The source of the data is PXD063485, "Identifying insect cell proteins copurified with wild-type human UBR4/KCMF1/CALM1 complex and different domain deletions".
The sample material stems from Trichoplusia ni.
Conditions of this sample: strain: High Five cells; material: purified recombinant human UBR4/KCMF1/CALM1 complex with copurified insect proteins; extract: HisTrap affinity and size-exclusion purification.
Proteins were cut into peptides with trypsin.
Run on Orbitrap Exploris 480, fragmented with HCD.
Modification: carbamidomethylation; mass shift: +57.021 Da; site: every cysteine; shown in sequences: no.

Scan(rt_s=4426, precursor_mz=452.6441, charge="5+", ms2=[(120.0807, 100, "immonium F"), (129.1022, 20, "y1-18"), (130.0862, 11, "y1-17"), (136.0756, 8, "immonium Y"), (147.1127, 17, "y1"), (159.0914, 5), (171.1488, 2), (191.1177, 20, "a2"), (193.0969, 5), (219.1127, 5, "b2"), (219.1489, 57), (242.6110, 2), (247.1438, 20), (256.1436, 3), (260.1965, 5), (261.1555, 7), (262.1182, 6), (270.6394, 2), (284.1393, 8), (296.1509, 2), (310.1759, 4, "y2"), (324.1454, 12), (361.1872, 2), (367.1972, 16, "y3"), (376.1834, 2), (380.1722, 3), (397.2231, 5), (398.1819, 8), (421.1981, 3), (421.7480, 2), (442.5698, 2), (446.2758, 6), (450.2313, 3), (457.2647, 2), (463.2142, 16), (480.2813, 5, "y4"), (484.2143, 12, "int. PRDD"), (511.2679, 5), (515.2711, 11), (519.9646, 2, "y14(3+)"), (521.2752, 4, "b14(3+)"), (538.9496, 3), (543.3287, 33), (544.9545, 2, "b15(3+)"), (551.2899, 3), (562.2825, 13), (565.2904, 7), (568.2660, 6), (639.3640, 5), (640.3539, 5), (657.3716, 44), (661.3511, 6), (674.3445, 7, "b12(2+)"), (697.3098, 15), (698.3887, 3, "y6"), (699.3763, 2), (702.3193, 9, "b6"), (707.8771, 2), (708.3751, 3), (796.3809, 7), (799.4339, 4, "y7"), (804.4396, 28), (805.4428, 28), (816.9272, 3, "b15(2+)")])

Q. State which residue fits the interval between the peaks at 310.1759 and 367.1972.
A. The distance between the peaks is 57.0213, which fits the residue mass of glycine (G), 57.0215.

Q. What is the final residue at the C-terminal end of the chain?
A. K = lysine.

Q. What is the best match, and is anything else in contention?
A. AFPRDDPSKPVHLTAFIGYK
Probability: 0.99